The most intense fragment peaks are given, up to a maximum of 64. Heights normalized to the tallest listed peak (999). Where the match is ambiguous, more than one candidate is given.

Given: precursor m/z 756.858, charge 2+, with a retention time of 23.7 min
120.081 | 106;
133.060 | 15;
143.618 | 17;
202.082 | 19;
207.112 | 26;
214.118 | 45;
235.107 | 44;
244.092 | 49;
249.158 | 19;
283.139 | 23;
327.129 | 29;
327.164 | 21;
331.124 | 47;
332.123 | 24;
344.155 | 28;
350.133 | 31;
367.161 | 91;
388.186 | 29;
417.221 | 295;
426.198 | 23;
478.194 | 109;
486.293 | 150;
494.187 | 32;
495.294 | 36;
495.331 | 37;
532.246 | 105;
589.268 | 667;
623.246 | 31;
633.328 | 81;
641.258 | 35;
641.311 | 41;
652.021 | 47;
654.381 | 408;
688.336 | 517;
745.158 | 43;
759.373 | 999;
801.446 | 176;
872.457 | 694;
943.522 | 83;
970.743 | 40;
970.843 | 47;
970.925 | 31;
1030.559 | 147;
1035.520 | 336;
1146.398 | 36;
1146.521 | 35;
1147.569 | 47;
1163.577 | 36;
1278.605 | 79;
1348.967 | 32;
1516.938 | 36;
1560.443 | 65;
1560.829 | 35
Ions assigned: 417.221 y4, 532.246 y5, 589.268 y6, 688.336 y7, 759.373 y8, 872.457 y9, 1035.520 y10, 1163.577 y11, 1278.605 y12, 235.107 b2, 350.133 b3, 478.194 b4, 641.258 b5, 332.123 b3-H2O, 623.246 b5-H2O, 207.112 a2, 244.092 int(DQ), 331.124 int(SDQ), 494.187 int(SDQY), 120.081 imm F
First choice: FSDQYLAVGDQGGR
Probability correct: 99%
Share of listed intensity explained: 68%; Protein: Protein phosphatase PP2A regulatory subunit B (SS50377_22097, V6LPV6)

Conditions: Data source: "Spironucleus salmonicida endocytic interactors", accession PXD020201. Sample source (organism): Spironucleus salmonicida. Sample details: extract: native anti-HA co-immunoprecipitation eluate. Digestion enzyme: trypsin. Which instrument? Orbitrap Fusion Lumos.